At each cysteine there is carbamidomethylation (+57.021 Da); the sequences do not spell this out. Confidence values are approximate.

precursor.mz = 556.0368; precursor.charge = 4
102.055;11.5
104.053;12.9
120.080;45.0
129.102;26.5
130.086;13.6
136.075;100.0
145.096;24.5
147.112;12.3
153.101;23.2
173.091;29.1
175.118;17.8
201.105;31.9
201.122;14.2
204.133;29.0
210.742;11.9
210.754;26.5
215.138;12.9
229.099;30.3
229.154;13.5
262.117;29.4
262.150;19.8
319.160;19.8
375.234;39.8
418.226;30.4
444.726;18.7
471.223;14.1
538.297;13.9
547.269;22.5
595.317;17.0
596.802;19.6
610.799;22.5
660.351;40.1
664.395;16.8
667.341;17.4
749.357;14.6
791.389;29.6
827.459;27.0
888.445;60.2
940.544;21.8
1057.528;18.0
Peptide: KKEEGLSPMGYLPMLEVDGK (confidence 0.99)
PTMs: none | Calculated mass: 2220.1170 Da | Explained intensity: 58% | Cleavages seen: 11 of 19 | Order taken from the database: E3-G10
Fragment ions: 136.075 -> Y immonium; 888.445 -> y8; 660.351 -> y6; 201.105 -> y4-NH3^2; 418.226 -> y4; 229.099 -> internal PM; 791.389 -> y7; 204.133 -> y2; 129.102 -> b2^2; 547.269 -> y5; 610.799 -> b11^2; 319.160 -> y3; 444.726 -> y8^2; 1057.528 -> b10; 667.341 -> b12^2; 201.122 -> internal LS; 471.223 -> internal PMLE; 130.086 -> y1-NH3; 104.053 -> M immonium; 147.112 -> y1; 102.055 -> E immonium

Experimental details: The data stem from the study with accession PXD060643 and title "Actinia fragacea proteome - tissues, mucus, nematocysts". Sample species: Actinia fragacea. Sample conditions: extract: SDT buffer protein extract, trypsin digest. Protease for the digest: trypsin. The spectra were recorded on Q Exactive HF.